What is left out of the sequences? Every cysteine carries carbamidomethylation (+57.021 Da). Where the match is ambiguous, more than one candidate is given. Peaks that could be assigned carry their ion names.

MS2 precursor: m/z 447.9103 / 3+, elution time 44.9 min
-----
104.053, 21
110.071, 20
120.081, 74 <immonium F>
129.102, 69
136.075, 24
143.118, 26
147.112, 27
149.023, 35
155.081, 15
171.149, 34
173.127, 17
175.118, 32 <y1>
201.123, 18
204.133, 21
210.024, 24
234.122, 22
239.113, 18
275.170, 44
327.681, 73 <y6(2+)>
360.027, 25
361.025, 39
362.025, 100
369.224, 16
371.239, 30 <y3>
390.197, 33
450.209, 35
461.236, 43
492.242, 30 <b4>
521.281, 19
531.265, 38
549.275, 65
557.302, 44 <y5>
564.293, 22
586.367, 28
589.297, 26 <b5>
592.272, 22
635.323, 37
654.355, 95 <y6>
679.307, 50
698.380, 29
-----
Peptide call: SKFEPVPGEPVR
Reliability: 99%
Next best: none
Calculated monoisotopic mass: 1340.7089 Da
Precursor error: +0.2 ppm
Matched intensity: 28%
Bonds covered: 6 of 11
Species: Marchantia polymorpha
Precursor neutral mass: 1340.709 Da
Residues whose order the peaks leave open: S1-E4, G8-E9, P10-V11

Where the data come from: organism=Marchantia polymorpha. Experimental condition: run type: fraction series; material: thallus with rhizoids; pooled conditions: Tak-1, Tak-2, Mpfer-1, Mpmri-1; extract: strong cation exchange fractionation; fraction: SCX fraction 8. The enzyme used for digestion was trypsin. The measurements used Q Exactive Plus as the mass spectrometer and HCD for fragmentation.